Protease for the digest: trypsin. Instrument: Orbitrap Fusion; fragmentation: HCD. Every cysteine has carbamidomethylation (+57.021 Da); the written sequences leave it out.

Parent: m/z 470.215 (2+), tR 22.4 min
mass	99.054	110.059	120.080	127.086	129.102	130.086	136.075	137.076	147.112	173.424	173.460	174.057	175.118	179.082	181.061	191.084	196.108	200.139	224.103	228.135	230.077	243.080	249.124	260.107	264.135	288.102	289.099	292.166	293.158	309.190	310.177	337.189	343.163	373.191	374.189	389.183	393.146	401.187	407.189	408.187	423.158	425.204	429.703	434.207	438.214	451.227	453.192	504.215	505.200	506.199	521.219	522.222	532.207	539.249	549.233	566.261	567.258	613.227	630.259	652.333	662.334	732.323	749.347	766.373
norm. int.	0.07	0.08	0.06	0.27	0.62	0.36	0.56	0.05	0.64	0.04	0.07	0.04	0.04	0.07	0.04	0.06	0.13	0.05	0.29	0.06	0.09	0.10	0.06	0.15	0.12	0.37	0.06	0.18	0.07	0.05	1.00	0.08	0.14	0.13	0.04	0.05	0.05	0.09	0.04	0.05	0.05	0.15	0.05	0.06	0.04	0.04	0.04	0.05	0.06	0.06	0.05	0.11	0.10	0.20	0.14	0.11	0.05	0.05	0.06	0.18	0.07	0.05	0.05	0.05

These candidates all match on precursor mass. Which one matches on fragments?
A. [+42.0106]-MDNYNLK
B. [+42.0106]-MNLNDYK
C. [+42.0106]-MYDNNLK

Option B: [+42.0106]-MNLNDYK. Matched ions (b and y): 3 for A, 10 for B and 3 for C.

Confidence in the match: high, 99%
Interpreted peaks:
mz,ion
129.10,y1-H2O
130.09,y1-NH3
136.08,immonium Y
147.11,y1
174.06,b1
200.14,internal-NL-CO
228.14,internal-NL
230.08,internal-ND
260.11,a2
288.10,b2
292.17,y2-H2O
310.18,y2
343.16,internal-LND
373.19,a3
401.19,b3
407.19,y3-H2O
425.20,y3
522.22,y4-NH3
539.25,y4
613.23,b5-NH3
630.26,b5
652.33,y5
749.35,y6-NH3
766.37,y6